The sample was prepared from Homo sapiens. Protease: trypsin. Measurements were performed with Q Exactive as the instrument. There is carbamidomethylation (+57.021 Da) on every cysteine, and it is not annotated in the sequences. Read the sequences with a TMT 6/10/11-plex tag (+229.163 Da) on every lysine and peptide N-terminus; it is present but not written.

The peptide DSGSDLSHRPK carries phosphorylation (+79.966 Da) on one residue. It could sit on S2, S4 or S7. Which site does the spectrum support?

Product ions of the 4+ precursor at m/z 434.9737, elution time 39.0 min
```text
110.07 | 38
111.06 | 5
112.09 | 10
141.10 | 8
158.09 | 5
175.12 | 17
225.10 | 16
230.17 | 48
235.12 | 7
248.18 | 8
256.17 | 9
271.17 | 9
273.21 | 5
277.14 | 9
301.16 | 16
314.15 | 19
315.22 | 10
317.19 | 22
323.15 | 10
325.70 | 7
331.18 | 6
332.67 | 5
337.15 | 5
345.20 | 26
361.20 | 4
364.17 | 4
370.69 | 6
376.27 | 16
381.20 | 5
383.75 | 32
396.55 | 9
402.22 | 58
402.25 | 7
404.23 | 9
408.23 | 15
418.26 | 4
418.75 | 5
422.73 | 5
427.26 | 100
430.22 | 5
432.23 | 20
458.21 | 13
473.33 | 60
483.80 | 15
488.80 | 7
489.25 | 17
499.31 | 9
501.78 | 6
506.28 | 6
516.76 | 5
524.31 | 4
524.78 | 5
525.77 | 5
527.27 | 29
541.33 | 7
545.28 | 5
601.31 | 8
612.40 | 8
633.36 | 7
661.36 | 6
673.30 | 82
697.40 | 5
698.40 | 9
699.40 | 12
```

S4 accounts for b(2) at 432.23 and b(3) at 489.25, which S2 cannot do. The observation of y(5)++ at 427.26 and y(6)++ at 483.80 is consistent with S4 and inconsistent with S7. The modification is on S4: DSGS[Phospho]DLSHRPK.

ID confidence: 98%
Fragment matches:
| m/z | ion |
|---|---|
| 110.07 | imm. H |
| 112.09 | imm. R-NH3 |
| 225.10 | int(SH) |
| 230.17 | tag ion |
| 256.17 | y(4)+++ |
| 315.22 | y(3)++ |
| 345.20 | b(1) |
| 376.27 | y(1) |
| 381.20 | int(SHR) |
| 383.75 | y(4)++ |
| 404.23 | a(2) |
| 418.26 | y(5)-H2O++ |
| 418.75 | y(5)-NH3++ |
| 427.26 | y(5)++ |
| 432.23 | b(2) |
| 473.33 | y(2) |
| 483.80 | y(6)++ |
| 489.25 | b(3) |
| 612.40 | y(3)-NH3 |
| 673.30 | b(5)-H3PO4 |